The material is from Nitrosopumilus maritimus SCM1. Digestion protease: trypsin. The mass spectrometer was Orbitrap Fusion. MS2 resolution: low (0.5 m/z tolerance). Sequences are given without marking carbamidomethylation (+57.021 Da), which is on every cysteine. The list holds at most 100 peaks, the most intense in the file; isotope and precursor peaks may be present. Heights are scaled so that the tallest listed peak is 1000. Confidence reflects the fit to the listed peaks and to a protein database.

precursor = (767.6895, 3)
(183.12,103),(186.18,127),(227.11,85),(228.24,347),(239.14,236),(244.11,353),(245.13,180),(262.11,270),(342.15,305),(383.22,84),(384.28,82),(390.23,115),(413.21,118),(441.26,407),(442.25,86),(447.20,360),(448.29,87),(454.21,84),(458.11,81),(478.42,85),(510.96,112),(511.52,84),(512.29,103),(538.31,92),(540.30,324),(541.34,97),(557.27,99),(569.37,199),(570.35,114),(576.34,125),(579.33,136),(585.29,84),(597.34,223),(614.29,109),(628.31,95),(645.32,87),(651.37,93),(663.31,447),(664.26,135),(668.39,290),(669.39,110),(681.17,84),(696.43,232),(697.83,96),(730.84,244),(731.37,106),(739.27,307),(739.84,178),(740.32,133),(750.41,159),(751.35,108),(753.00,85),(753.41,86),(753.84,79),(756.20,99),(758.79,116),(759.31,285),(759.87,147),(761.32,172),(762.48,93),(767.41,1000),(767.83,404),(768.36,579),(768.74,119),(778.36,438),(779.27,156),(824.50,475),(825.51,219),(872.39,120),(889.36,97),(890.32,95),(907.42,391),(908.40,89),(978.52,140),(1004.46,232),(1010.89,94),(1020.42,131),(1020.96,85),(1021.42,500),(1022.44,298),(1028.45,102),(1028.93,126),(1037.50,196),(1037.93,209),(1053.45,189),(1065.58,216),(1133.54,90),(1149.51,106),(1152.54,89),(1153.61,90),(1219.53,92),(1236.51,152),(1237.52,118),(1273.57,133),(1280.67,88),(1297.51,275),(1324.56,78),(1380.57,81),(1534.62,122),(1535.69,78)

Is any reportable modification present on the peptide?
None to report.

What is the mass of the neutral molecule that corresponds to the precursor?
First m/z − 1.00728, then × 3: 2300.047 Da.

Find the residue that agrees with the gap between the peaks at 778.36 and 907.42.
With a residue mass of 129.04, glutamate (E) matches the gap of 129.06.

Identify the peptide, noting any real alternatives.
1) VKPEDVVGPGSSQNEDSEGKQD (0.99)

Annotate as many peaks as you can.
y2 +QD	262.11
y3 +K	390.23
y4 +G	447.20
y5 +E	576.34
y6 +S	663.31
y7 +D	778.36
y8 +E	907.42
y9 +N	1021.42
y10 +Q	1149.51
y11 +S	1236.51
y13 +GS	1380.57
y14++ +P	739.27
y15 +G	1534.62
y20++	1037.93
b2 +VK	228.24
b5 +PED	569.37
b6 +V	668.39
b8 +VG	824.50
b10 +PG	978.52
b11 +S	1065.58
b12 +S	1152.54
b13 +Q	1280.67
b14++ +N	697.83
b20++	1020.42
y6-H2O	645.32
y8-H2O	889.36
y11-NH3	1219.53
b6-NH3	651.37
b7-NH3	750.41
b15-H2O++	753.41
b4 or y8++	454.21
y4 isotope	448.29
y6 isotope	664.26
b6 isotope	669.39
y7 isotope	779.27
b8 isotope	825.51
y8 isotope	908.40
y9 isotope	1022.44
y11 isotope	1237.52
y15 isotope	1535.69

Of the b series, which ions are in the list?
b2, b5, b6, b8, b10, b11, b12, b13, b14 and b20.

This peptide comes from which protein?
Uncharacterized protein (Nmar_0712, A9A4B9), residues 92 to 113.